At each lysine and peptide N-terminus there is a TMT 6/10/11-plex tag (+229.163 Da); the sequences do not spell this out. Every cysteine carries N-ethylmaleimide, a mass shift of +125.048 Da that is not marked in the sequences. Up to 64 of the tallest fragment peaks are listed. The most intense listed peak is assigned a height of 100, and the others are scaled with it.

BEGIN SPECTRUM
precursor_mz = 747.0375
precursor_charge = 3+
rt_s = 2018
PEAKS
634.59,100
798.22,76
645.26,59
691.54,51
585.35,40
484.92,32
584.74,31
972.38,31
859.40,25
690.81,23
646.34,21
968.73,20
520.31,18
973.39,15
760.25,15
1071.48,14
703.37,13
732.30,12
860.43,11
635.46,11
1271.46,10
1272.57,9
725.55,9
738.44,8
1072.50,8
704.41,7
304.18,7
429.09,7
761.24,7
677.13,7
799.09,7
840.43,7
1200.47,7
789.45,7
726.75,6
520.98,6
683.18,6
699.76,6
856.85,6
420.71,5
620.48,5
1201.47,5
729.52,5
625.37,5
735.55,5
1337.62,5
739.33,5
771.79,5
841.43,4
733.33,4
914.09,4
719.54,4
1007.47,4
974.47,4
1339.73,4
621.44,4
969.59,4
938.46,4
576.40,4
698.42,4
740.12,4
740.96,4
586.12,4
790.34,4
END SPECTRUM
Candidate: MAGVDHQAEVIVDPEDER
Confidence: 99%
PTMs: only the fixed ones; Formula: C91[13C]4H152N25[15N]O34S; Calculated mass: 2238.0790 Da; Precursor error: +5.2 ppm; Matched intensity: 67%; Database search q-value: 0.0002; Source protein: Bystin (Bysl, O54825); Position in protein: 113-130; Organism: Mus musculus; Precursor neutral mass: 2238.091 Da; Order not fixed by the main ion series: M1-D5, P14-D16, E17-R18
Labelled peaks:
- 304.18: y2+
- 645.26: y5+
- 760.25: y6+
- 859.40: y7+
- 972.38: y8+
- 1071.48: y9+
- 1200.47: y10+
- 1271.46: y11+
- 703.37: b5+
- 840.43: b6+
- 420.71: b6++
- 484.92: b7++
- 520.31: b8++
- 584.74: b9++
- 634.59: b10++
- 690.81: b11++
- 798.22: b13++
- 968.73: b16++
- 625.37: b10-H2O++
- 646.34: y5+ iso1
- 704.41: b5+ iso1
- 761.24: y6+ iso1
- 860.43: y7+ iso1
- 973.39: y8+ iso1
- 1072.50: y9+ iso1
- 1201.47: y10+ iso1
- 1272.57: y11+ iso1

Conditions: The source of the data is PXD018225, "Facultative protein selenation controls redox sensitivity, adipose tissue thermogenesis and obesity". The material is from Mus musculus. Enzyme used for proteolysis: trypsin. For these measurements the instrument was LTQ Orbitrap Velos and fragmentation was done by CID. Expect fragment mass errors of up to 0.5 m/z.